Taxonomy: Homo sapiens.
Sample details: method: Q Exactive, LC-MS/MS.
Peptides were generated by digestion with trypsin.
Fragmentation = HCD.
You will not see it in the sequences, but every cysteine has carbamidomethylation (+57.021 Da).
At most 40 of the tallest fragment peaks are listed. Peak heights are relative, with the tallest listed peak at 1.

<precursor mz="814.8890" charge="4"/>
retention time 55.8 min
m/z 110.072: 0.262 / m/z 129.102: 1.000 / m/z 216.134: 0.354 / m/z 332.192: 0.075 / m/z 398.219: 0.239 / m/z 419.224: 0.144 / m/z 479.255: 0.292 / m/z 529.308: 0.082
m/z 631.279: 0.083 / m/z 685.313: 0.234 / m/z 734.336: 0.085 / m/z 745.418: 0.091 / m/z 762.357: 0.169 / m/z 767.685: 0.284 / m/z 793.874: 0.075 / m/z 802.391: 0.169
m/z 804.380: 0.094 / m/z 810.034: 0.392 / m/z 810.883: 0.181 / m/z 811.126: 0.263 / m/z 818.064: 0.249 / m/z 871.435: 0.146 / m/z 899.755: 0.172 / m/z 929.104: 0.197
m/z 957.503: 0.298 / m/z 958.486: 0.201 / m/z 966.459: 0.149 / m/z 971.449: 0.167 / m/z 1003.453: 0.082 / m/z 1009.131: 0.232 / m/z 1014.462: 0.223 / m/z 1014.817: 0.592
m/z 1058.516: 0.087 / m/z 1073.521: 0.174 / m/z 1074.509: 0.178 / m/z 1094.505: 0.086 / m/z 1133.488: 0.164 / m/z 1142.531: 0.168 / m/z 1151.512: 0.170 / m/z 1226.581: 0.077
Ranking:
#1 SKEESSGTPAHQMNLRGCEVTPDVNISGQK - weak
Assigned peaks: 110.072 immonium H | 129.102 y1-H2O | 216.134 b2 | 332.192 y3 | 419.224 y4 | 479.255 y9++ | 745.418 y7 | 957.503 y9 | 971.449 y27+++ | 1014.462 y28+++ | 1073.521 y19++